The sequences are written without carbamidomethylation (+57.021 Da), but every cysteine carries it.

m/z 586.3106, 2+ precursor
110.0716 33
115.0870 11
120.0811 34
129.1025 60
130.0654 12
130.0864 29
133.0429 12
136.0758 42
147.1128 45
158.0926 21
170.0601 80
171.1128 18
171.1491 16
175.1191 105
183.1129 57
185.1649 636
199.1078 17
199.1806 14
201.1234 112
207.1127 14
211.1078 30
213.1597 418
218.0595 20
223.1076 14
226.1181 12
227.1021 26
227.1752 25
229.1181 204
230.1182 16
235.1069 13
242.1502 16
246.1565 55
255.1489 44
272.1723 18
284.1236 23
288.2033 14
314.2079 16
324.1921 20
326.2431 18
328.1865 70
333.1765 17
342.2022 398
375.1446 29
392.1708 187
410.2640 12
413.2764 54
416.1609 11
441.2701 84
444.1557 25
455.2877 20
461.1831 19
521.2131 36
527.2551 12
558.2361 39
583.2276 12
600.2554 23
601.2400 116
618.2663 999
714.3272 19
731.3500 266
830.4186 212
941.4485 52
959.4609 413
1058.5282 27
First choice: LVEVIPEGCR, 99%
Modified residues: only the fixed ones
Calculated mass: 1170.6067 Da
Error: -0.0 ppm
Backbone bonds with an ion: 8 of 9
Order not fixed by the main ion series: G8-C9
Matched peaks: 133.0429 imm. C(cam); 158.0926 y1-NH3; 175.1191 y1; 185.1649 a2; 199.1078 internal PE-CO; 201.1234 internal VE-CO; 211.1078 internal VE-H2O; 213.1597 b2; 218.0595 internal GC; 227.1021 internal PE; 229.1181 internal VE; 284.1236 internal PEG; 314.2079 a3; 324.1921 b3-H2O; 328.1865 internal VEV; 342.2022 b3; 375.1446 y3-NH3; 392.1708 y3; 413.2764 a4; 441.2701 b4; 444.1557 internal PEGC; 521.2131 y4; 600.2554 y5-H2O; 601.2400 y5-NH3; 618.2663 y5; 714.3272 y6-NH3; 731.3500 y6; 830.4186 y7; 941.4485 y8-H2O; 959.4609 y8; 1058.5282 y9

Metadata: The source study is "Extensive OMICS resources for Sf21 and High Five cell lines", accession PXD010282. Species in the dataset: Spodoptera frugiperda and Trichoplusia ni. Protease for the digest: trypsin. Fragment m/z values are singly charged equivalents where a charge could be assigned, and as recorded otherwise.